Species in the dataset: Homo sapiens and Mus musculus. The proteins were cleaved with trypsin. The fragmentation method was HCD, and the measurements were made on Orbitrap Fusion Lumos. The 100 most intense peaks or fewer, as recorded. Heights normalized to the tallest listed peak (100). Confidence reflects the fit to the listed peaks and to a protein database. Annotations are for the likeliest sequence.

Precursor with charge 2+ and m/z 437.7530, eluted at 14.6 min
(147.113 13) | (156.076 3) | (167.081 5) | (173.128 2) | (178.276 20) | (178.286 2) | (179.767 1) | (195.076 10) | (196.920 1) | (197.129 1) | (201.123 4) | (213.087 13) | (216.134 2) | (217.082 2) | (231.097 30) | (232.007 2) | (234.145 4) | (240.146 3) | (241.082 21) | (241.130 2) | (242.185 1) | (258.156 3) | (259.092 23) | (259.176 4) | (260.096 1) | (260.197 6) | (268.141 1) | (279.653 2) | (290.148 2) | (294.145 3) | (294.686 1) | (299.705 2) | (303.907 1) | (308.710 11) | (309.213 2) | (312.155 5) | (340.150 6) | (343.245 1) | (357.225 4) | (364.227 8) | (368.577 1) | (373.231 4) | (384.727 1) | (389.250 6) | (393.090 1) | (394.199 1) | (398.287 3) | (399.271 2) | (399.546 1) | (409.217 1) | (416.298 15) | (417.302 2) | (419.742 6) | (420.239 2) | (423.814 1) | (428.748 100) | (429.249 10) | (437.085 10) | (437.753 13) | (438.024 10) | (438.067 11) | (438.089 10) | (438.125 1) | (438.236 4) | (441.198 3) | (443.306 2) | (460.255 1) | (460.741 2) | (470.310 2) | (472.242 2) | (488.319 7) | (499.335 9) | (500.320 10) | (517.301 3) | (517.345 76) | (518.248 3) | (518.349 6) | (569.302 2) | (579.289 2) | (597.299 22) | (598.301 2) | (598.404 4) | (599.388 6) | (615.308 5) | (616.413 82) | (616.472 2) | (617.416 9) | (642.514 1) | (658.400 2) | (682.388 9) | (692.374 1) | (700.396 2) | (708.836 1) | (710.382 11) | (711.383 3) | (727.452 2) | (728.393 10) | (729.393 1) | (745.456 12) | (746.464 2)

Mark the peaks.
147.11: y(1), 173.13: internal VT-CO, 201.12: internal VT, 231.10: a(2), 240.15: internal TR-H2O, 241.08: b(2)-H2O, 242.19: y(2)-H2O, 258.16: internal TR, 259.09: b(2), 259.18: y(4)++, 260.10: b(2) 13C, 260.20: y(2), 299.71: y(5)-H2O++, 308.71: y(5)++, 309.21: y(5)++ 13C, 340.15: b(3)-H2O, 357.23: internal VTR, 364.23: y(6)-H2O++, 373.23: y(6)++, 398.29: y(3)-H2O, 399.27: y(3)-NH3, 416.30: y(3), 417.30: y(3) 13C, 428.75: precursor-H2O++, 429.25: precursor-H2O++ 13C, 437.75: precursor++, 441.20: b(4)-H2O, 470.31: internal VTRL, 499.34: y(4)-H2O, 500.32: y(4)-NH3, 517.35: y(4), 518.35: y(4) 13C, 597.30: b(5)-H2O, 598.30: b(5)-H2O 13C, 598.40: y(5)-H2O, 599.39: y(5)-NH3, 615.31: b(5), 616.41: y(5), 617.42: y(5) 13C, 700.40: a(6), 710.38: b(6)-H2O, 711.38: b(6)-H2O 13C, 727.45: y(6)-H2O, 728.39: b(6), 729.39: b(6) 13C, 745.46: y(6), 746.46: y(6) 13C

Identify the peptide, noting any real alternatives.
EEVTRLK (very high)

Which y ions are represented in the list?
y1, y2, y3, y4, y5 and y6.

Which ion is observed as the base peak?
m/z 428.748 represents precursor-H2O++, namely the whole peptide after loss of water.